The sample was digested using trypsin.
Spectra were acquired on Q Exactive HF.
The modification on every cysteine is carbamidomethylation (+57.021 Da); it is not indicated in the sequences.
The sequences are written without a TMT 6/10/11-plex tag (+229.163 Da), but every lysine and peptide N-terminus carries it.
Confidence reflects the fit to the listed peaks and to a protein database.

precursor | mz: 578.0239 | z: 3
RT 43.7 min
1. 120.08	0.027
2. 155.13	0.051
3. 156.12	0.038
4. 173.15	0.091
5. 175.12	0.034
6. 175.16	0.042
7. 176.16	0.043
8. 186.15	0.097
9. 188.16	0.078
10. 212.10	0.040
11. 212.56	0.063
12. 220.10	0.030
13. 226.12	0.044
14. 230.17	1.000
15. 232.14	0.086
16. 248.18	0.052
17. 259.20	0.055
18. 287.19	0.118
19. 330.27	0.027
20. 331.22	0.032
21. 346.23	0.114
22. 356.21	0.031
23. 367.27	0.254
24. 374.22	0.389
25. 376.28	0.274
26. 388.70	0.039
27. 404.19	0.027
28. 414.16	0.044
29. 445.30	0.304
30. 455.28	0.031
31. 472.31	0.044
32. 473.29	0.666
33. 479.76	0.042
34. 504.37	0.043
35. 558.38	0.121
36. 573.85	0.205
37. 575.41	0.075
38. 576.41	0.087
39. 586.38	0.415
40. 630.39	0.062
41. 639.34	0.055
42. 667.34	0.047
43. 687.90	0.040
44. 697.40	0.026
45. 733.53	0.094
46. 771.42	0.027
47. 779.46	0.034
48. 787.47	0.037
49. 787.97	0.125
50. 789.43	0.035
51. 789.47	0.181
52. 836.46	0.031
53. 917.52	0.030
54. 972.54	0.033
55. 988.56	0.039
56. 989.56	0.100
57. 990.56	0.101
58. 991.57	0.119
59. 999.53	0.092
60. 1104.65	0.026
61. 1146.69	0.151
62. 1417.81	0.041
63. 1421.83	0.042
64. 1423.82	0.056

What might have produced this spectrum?
GSVLPNSDKK
Reliability: 99%

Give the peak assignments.
int. PN = 212.10, intact tag = 230.17, a1 = 259.20, b1 = 287.19, a2 = 346.23, b2-H2O = 356.21, y2(2+) = 367.27, b2 = 374.22, y1 = 376.28, int. PNSD = 414.16, a3 = 445.30, b3-H2O = 455.28, b3 = 473.29, a4 = 558.38, y6(2+) = 573.85, b4 = 586.38, y7(2+) = 630.39, y2 = 733.53, int. PNSDK = 771.42, b6-H2O = 779.46, b8 = 999.53, y6 = 1146.69

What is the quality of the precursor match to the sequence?
The m/z should be 578.0239 in theory, so the error is 0.0 ppm.